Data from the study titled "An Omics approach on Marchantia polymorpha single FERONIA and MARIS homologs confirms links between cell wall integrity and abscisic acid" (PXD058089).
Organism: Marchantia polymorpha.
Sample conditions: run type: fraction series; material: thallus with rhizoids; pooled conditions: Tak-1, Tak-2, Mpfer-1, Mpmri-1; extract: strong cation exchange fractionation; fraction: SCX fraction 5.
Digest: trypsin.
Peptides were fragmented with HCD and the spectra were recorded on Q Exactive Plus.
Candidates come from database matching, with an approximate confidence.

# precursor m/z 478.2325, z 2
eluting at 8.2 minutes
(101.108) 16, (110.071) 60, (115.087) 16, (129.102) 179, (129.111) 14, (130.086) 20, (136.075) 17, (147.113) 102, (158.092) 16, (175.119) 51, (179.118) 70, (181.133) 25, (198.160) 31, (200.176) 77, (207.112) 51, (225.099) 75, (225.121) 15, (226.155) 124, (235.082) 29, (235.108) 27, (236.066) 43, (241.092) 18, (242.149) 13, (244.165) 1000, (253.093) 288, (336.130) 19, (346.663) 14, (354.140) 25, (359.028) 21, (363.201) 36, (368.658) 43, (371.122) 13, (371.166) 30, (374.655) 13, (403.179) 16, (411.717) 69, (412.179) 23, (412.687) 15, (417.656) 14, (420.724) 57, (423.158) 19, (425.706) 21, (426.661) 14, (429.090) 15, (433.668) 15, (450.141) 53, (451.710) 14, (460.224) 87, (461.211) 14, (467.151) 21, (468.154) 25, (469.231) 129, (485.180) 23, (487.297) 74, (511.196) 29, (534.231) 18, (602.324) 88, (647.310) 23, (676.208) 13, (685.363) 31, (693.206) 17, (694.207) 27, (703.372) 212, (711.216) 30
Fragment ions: {"175.12": "y1", "487.30": "y4", "602.32": "y5", "703.37": "y6", "253.09": "b2", "354.14": "b3", "158.09": "y1-NH3", "685.36": "y6-H2O", "411.72": "y7-H2O 2+", "235.08": "b2-H2O", "336.13": "b3-H2O", "225.10": "a2", "469.23": "precursor-H2O 2+", "110.07": "imm. H", "129.11": "imm. R"}
Best candidate: DHTDQALR (99%)
PTMs: none; Molecular formula: C38H62N14O15; Intensity explained: 31%; Bond coverage: 4 of 7; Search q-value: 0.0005; From protein: Pentacotripeptide-repeat region of PRORP domain-containing protein (AXG93_731s1110, A0A176VNS6); Residues: 500-507; Observed mass: 954.450 Da; Residues the ladder does not order: D1-H2, Q5-L7